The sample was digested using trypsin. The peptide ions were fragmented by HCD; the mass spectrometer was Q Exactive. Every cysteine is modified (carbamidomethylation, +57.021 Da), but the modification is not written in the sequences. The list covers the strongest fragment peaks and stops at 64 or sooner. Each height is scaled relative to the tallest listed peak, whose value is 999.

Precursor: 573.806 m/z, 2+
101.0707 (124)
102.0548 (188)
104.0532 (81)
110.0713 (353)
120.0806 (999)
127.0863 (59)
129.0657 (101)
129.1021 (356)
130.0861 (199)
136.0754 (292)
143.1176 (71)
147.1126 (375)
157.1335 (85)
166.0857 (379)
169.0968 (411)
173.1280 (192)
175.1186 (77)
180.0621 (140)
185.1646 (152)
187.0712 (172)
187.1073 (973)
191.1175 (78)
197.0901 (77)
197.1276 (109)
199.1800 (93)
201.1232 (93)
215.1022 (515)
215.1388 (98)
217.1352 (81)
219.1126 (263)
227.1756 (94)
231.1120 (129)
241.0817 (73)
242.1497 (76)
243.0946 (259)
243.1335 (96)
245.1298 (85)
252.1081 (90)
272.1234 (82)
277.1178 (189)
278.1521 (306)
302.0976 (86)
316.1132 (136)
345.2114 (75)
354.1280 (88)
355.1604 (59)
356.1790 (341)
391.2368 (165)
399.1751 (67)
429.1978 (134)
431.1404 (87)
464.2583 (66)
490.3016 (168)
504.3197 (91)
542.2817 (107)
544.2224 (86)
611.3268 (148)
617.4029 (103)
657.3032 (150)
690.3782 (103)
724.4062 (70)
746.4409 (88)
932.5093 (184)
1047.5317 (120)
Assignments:
mz,ion
147.1126,y1
278.1521,y2
391.2368,y3
504.3197,y4
617.4029,y5
746.4409,y6
932.5093,y8
1047.5317,y9
215.1022,b2
272.1234,b3
129.1021,y1-H2O
130.0861,y1-NH3
197.0901,b2-H2O
187.1073,a2
302.0976,internal DGE
316.1132,internal GEE
429.1978,internal GEEL
431.1404,internal DGEE
102.0548,imm(E)
104.0532,imm(M)
Shortlist: {"VDGEELLIMK": 0.99}
Formula: C50H87N11O17S
Monoisotopic mass: 1145.6002 Da
Share of listed intensity explained: 38%
Bond coverage: 9 of 9
Observed mass: 1145.597 Da
Residues the ladder does not order: none